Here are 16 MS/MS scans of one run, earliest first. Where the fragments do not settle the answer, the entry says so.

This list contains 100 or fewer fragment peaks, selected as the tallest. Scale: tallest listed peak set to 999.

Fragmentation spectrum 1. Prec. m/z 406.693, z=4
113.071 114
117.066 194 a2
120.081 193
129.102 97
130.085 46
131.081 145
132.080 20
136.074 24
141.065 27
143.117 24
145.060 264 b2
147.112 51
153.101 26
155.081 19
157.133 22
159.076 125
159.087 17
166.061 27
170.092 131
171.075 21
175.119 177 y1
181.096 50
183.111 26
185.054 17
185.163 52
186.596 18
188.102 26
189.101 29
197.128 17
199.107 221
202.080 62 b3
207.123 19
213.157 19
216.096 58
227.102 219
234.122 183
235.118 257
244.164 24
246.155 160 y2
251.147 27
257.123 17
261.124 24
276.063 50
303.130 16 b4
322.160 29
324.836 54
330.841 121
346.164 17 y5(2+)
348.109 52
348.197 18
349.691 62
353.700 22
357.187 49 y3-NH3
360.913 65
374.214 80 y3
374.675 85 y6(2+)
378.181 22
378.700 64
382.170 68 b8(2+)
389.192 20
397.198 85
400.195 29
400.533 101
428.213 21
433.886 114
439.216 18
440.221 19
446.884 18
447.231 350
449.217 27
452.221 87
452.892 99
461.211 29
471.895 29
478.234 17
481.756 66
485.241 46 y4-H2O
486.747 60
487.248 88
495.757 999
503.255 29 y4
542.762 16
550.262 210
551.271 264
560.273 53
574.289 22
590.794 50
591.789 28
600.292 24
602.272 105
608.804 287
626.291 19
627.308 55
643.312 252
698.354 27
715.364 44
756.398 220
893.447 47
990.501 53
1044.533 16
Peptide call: SGGTPEPHLGM[Carbamidomethyl]EQAR (30%); SGGTPEPH[Carbamidomethyl]LGMEQAR (5%); another sequence or form (65%)
The fragments leave the site open.

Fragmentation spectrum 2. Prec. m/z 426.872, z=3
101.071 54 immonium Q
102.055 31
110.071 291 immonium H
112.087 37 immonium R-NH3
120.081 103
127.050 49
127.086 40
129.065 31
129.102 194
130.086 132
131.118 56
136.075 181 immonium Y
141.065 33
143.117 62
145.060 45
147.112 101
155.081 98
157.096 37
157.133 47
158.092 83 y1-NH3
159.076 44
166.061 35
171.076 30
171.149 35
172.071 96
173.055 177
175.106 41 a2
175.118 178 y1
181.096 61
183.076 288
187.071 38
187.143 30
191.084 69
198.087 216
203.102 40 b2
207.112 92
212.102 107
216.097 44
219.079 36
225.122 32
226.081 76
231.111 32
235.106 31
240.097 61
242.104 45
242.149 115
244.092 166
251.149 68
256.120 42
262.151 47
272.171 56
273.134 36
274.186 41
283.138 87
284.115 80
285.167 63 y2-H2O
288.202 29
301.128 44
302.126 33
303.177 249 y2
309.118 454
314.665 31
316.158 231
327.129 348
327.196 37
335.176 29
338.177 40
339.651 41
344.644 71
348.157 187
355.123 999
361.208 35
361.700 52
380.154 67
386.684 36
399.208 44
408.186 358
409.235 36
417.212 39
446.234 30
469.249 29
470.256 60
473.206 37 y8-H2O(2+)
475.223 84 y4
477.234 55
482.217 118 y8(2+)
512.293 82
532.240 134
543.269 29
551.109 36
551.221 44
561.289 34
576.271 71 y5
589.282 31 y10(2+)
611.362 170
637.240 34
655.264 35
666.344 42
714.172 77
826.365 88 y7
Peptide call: TTIHSYTGDQR (95%)

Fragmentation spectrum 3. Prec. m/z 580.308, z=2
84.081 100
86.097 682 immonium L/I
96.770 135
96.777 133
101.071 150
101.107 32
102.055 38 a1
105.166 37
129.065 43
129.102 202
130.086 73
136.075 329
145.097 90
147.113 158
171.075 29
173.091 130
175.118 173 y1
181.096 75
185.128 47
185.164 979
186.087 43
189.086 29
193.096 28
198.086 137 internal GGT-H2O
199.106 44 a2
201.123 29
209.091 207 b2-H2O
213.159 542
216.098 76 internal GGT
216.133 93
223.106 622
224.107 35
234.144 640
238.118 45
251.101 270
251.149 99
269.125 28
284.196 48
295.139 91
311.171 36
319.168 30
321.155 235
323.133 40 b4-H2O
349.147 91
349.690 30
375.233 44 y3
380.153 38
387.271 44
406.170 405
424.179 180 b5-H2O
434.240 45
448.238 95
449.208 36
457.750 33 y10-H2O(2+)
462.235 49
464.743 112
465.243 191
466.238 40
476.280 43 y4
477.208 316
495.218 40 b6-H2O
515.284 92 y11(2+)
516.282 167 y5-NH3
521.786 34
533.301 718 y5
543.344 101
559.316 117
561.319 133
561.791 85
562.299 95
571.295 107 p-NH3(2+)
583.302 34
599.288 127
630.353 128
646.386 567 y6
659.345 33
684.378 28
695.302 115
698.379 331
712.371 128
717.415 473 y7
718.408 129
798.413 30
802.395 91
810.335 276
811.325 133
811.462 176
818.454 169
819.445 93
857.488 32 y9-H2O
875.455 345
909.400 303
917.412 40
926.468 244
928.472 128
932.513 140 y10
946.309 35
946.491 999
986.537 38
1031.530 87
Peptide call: EPGGTALGTSLR as its M+1 isotope (99%)

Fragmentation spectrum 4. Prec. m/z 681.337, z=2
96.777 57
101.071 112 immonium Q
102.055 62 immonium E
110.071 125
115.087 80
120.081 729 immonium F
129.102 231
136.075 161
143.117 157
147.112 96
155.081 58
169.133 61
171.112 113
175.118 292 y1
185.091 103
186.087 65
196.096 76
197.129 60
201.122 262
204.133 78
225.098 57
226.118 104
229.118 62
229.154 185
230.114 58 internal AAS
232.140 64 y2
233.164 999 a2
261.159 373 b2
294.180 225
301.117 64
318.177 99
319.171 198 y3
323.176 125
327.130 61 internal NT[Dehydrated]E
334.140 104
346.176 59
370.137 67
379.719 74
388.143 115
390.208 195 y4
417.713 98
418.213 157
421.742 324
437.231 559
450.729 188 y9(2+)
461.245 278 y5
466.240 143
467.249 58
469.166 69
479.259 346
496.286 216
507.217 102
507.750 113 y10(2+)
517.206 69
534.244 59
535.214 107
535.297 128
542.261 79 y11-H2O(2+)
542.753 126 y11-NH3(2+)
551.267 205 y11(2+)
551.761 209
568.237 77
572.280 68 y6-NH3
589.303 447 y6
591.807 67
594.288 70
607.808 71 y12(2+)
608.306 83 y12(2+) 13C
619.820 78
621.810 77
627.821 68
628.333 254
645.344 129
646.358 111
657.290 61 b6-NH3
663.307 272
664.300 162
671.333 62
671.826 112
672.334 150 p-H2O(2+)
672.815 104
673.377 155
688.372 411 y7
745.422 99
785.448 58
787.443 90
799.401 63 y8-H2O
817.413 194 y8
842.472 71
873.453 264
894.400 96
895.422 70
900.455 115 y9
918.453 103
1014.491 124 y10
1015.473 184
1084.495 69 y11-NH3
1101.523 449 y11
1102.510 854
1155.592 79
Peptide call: FLSNT[Dehydrated]EVQAASGR (80%); another sequence or form (20%)

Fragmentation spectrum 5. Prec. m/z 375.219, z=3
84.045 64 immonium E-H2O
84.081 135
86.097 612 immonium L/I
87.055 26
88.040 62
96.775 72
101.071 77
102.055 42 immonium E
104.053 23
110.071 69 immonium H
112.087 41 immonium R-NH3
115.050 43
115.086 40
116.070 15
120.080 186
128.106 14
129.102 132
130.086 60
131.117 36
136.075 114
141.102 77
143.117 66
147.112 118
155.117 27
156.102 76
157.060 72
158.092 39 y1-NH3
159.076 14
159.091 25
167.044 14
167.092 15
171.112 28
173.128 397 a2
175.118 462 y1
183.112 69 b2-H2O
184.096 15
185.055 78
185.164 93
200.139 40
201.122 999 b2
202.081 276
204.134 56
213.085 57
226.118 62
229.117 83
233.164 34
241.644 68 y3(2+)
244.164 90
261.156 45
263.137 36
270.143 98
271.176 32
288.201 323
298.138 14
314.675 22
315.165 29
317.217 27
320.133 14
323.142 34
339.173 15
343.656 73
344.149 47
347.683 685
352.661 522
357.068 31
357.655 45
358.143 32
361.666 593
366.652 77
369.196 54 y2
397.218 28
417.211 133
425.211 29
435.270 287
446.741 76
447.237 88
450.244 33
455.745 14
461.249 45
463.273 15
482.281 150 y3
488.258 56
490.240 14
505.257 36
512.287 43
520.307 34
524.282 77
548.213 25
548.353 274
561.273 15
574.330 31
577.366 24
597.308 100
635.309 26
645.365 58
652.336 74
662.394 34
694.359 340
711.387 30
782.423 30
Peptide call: LSRREIH[Carbamidomethyl]R (80%); another sequence or form (20%)

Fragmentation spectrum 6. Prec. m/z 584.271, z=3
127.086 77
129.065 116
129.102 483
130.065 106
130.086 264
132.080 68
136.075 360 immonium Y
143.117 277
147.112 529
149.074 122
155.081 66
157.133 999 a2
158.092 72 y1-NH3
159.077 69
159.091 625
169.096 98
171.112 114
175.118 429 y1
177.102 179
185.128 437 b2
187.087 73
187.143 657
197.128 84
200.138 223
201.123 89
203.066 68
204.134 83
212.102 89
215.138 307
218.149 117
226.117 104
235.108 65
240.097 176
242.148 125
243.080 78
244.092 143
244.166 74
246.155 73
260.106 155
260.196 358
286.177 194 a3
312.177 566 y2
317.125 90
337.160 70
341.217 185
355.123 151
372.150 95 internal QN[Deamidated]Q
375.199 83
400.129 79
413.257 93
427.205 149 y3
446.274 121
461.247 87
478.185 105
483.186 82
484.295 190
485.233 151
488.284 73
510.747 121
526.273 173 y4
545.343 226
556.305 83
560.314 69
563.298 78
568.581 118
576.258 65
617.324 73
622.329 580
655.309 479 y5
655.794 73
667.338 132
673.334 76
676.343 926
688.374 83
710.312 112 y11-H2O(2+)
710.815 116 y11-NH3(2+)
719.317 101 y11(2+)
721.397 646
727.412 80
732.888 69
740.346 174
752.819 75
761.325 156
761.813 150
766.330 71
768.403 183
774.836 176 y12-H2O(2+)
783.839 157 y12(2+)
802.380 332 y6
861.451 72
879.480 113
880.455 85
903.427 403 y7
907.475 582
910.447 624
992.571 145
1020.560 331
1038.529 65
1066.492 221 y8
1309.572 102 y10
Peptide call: ALEQN[Deamidated]QYTFEVDHR (75%); ALEQNQ[Deamidated]YTFEVDHR (15%); ALEQ[Deamidated]NQYTFEVDHR (5%)
The fragments leave the site open.

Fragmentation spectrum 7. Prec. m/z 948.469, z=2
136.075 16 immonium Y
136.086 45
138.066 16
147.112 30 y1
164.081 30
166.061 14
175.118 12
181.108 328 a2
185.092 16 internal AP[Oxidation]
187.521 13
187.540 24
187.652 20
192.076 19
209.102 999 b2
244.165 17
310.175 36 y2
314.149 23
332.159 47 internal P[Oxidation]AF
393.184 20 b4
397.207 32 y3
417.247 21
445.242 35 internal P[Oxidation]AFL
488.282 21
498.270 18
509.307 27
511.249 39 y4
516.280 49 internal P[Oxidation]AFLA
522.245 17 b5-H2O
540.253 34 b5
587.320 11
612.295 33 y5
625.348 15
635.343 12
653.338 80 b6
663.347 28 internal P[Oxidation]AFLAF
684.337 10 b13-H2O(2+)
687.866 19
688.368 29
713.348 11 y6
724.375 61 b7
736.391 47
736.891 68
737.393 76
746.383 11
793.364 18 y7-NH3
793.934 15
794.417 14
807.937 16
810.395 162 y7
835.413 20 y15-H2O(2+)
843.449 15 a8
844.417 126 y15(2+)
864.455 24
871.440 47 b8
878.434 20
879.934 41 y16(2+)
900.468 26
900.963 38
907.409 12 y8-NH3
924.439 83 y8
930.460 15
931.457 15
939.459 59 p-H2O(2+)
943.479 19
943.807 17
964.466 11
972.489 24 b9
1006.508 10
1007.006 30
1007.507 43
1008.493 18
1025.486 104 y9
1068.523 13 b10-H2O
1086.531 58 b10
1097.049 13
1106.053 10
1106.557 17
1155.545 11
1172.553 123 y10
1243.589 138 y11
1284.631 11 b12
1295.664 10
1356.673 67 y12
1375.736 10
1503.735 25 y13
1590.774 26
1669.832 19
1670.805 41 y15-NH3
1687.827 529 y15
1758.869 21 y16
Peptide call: HAP[Oxidation]AFLAFTNPTTNSYK (60%); another sequence or form (40%)

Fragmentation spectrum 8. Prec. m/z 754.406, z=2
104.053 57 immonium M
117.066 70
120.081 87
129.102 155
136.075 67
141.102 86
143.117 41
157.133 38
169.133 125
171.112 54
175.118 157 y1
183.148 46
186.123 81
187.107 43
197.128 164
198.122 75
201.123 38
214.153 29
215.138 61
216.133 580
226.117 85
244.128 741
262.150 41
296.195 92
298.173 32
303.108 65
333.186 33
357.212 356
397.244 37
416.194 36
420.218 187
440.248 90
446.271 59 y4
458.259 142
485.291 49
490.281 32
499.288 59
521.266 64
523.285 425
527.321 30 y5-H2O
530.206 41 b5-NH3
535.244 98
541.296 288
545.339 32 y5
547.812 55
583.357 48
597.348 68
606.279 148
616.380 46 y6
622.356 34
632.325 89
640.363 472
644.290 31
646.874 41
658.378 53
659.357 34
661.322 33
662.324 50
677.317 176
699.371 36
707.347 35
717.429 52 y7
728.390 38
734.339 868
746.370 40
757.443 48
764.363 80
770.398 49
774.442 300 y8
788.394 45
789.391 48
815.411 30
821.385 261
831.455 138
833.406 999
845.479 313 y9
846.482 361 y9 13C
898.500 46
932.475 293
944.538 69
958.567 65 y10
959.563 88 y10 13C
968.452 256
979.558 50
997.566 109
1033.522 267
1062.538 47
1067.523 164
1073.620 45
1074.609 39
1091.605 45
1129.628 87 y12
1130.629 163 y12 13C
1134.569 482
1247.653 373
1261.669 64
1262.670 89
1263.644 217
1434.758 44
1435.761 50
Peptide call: MLMGNLAGTAVTAVR as its M+3 isotope (85%); another sequence or form (15%)

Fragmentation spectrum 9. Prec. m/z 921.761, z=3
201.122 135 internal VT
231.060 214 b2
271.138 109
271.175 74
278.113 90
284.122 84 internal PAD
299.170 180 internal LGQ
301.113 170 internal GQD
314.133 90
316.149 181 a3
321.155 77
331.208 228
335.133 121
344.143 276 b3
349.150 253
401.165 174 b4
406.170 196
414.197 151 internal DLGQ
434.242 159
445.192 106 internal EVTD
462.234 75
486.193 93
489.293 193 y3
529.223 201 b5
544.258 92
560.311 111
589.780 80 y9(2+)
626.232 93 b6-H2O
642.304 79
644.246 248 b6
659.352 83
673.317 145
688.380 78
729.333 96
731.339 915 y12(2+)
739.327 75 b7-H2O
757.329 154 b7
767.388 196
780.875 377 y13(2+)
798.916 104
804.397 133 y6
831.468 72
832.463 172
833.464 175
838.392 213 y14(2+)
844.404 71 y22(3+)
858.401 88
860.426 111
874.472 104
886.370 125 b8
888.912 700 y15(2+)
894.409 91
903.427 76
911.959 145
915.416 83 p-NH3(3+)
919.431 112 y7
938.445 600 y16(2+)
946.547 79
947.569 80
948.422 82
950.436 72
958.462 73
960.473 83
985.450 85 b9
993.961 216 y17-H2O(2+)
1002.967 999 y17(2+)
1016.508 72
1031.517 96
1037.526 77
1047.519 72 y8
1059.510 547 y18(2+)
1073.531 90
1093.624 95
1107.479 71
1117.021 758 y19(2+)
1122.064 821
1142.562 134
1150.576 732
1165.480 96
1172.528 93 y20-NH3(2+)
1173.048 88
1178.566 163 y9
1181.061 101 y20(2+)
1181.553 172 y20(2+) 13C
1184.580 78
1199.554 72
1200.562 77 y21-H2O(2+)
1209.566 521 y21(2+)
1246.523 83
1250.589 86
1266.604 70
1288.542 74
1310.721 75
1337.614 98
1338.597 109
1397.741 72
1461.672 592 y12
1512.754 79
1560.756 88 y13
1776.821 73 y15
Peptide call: DDLGQDIEVTDVPADMKDEADKWR as its M+2 isotope (99%)

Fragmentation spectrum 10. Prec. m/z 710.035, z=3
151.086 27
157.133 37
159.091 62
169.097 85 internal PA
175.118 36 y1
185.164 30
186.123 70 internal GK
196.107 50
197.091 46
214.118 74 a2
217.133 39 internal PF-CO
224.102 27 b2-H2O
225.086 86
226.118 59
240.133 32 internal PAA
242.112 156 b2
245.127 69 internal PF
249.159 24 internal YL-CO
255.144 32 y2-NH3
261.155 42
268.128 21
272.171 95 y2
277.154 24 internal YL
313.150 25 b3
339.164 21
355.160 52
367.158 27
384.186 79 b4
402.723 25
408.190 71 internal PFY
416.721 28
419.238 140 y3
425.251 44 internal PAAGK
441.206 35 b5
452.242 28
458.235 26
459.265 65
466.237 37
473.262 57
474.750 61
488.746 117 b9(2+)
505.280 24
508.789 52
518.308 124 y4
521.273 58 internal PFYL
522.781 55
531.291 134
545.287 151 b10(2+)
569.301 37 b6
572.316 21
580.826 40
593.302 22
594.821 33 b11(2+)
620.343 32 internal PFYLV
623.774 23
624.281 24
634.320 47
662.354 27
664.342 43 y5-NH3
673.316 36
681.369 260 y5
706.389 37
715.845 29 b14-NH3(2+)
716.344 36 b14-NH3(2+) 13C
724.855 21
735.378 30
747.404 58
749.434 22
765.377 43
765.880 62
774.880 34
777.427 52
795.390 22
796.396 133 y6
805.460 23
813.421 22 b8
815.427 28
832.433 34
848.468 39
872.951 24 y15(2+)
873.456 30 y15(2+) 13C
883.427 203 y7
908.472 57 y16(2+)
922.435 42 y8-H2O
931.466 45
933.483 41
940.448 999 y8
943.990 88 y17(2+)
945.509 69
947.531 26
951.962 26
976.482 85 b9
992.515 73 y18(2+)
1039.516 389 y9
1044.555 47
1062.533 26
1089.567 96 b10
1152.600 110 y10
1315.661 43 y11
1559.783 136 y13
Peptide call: [Carbamidomethyl]-SPAAGKPFYLVGSDYVFPR (80%); another sequence or form (20%)

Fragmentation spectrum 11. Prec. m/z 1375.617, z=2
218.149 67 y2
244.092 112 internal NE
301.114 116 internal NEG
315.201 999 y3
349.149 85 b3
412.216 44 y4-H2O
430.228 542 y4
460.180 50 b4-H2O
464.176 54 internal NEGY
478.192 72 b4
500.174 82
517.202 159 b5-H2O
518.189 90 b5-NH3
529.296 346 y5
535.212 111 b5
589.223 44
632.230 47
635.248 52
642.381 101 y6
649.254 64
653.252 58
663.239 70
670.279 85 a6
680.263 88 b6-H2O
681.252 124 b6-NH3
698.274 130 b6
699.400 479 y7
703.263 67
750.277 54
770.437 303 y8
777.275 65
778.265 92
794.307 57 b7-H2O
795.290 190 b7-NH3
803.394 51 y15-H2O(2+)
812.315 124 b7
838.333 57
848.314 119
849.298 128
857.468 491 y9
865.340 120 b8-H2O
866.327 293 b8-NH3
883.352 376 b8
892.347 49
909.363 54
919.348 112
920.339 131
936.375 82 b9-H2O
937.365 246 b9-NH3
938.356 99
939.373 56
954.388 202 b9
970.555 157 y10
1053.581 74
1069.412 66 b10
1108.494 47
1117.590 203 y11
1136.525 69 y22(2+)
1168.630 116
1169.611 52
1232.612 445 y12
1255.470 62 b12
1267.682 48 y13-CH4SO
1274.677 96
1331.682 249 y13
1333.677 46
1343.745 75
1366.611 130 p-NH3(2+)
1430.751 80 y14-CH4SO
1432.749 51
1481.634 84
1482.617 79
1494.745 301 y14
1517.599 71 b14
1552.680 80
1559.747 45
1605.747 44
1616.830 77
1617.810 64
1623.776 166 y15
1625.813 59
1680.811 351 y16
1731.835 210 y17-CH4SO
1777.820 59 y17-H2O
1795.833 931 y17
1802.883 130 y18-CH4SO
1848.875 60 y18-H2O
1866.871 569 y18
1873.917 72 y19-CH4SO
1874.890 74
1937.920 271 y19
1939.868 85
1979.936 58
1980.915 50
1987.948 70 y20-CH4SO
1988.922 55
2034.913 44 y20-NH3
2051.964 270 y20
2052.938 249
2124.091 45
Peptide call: SFNEGYNAAN[Deamidated]GEYVDM[Oxidation]LSAGIVDPAK as its M+1 isotope (90%)

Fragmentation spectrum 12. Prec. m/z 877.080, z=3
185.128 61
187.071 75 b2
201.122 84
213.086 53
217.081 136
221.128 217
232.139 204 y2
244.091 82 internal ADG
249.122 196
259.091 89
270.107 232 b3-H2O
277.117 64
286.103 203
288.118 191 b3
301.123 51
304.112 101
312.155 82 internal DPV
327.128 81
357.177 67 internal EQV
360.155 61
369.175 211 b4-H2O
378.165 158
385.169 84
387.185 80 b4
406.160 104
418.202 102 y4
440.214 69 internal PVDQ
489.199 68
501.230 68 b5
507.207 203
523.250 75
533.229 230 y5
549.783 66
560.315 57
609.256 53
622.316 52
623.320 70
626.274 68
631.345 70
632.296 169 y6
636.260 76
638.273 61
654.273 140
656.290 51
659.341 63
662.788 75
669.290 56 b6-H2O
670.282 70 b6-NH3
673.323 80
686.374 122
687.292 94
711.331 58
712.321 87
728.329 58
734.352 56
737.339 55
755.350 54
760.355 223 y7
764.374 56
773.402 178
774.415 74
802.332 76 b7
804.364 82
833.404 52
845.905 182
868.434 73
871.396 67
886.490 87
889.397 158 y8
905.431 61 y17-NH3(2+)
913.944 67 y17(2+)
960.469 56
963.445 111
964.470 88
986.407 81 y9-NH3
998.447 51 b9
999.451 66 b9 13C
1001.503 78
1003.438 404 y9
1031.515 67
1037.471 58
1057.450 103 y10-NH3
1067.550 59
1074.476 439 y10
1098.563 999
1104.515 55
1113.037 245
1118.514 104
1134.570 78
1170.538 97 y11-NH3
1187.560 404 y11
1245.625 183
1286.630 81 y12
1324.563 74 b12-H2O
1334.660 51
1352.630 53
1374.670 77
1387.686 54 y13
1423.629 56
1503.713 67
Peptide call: DATVNWDPVDQTVLANEQVDADGR as its M+1 isotope (99%)

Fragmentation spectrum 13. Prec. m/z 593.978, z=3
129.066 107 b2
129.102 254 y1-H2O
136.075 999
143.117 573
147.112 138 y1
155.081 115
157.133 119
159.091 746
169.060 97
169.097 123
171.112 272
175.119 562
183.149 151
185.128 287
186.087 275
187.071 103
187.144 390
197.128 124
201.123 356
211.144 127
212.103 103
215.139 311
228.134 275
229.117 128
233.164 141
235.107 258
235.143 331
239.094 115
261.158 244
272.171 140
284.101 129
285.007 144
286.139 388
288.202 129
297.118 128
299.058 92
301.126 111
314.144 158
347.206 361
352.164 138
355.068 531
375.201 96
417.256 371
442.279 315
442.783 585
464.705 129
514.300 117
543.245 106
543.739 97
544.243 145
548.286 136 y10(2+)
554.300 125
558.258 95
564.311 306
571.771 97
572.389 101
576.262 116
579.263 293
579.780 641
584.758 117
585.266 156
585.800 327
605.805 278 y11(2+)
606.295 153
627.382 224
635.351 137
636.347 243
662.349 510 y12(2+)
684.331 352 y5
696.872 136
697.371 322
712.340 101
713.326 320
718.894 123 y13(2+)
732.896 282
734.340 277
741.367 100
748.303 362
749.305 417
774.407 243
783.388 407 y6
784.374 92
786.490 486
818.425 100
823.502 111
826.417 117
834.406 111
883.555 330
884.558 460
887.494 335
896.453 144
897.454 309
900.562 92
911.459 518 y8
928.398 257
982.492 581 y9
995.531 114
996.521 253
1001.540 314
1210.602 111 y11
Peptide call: AGNTLLDIAGAVEDH[Carbamidomethyl]VK (25%); AGNTLLDIAGAVE[Carbamidomethyl]DHVK (5%); AGNTLLDIAGAVED[Carbamidomethyl]HVK (5%); another sequence or form (65%)
The fragments leave the site open.

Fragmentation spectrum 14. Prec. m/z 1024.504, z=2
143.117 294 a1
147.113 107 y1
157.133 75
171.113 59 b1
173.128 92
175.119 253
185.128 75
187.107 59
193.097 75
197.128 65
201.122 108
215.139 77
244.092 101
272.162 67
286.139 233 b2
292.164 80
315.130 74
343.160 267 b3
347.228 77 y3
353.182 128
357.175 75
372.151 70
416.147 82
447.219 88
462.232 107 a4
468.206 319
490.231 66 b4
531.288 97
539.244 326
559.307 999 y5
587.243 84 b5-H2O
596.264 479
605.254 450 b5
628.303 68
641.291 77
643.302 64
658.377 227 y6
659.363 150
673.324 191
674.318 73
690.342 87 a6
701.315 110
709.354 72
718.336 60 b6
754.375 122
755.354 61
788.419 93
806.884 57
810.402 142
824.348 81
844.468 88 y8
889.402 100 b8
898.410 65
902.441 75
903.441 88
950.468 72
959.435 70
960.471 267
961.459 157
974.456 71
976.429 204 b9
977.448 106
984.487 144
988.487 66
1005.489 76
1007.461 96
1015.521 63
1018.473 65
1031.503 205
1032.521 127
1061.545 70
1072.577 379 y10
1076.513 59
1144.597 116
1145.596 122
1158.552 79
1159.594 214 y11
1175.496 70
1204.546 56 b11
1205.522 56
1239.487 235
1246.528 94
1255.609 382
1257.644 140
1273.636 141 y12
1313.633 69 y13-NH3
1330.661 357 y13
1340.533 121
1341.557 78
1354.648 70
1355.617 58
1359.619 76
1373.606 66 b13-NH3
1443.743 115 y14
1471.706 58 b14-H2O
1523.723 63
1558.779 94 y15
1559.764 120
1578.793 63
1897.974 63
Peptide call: [Carbamidomethyl]-LDGFDLGNSPMSVVPDTVK (80%); LD[Carbamidomethyl]GFDLGNSPMSVVPDTVK (10%); another sequence or form (10%)
The fragments leave the site open.

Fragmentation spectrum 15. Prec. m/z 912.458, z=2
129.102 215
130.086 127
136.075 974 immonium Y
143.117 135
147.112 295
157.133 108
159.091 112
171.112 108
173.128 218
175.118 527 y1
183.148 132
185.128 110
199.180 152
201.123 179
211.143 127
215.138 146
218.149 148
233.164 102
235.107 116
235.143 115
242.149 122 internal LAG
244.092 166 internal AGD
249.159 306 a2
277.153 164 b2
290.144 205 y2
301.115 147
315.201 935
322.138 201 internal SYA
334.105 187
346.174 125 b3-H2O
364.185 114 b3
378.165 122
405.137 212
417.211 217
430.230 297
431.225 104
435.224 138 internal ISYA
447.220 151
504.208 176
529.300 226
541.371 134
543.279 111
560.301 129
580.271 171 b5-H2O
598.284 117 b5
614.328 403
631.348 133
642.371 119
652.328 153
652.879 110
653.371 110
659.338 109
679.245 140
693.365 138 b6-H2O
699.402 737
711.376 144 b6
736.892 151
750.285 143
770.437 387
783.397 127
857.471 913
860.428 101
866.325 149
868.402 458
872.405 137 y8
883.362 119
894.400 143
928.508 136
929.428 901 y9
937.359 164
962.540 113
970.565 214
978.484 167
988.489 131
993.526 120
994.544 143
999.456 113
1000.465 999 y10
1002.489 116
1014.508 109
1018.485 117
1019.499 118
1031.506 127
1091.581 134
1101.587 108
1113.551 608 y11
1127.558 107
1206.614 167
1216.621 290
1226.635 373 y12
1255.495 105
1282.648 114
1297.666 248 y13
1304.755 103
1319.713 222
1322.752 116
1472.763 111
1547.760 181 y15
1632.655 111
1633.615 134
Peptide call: YISYALLAGDASVLD[Dehydrated]DR (35%); YISYALLAGD[Dehydrated]ASVLDDR (35%); YISYALLAGDAS[Dehydrated]VLDDR (15%); another sequence or form (15%)
The fragments leave the site open.

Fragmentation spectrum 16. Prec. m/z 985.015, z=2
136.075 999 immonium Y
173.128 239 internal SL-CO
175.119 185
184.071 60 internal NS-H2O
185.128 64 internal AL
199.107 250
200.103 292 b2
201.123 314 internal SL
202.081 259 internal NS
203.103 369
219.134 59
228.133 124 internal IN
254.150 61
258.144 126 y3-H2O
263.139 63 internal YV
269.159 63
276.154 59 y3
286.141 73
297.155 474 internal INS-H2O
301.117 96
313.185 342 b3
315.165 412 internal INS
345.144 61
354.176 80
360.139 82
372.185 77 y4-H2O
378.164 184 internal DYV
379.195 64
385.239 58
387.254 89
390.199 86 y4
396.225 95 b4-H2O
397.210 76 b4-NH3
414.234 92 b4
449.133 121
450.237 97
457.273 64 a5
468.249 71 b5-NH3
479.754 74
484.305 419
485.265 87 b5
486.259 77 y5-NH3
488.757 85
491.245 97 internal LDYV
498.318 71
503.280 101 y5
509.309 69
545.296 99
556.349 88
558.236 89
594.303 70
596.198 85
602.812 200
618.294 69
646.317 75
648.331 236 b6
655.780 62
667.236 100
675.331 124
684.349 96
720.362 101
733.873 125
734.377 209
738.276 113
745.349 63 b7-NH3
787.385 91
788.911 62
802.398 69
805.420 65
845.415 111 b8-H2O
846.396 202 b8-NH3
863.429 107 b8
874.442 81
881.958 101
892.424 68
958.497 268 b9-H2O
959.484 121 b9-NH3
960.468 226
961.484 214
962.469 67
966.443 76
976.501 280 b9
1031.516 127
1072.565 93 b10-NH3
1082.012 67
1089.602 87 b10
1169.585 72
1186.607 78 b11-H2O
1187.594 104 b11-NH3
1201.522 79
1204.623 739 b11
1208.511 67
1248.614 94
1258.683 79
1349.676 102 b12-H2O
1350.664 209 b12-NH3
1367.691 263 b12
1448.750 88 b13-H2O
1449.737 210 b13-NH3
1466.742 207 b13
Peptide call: QALTAYNTLLDYVINSLG (99%)

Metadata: The sample: organism: Synechococcus; treatment: cyanophage infection. Digestion: trypsin. Precursors were fragmented using HCD; instrument: Q Exactive.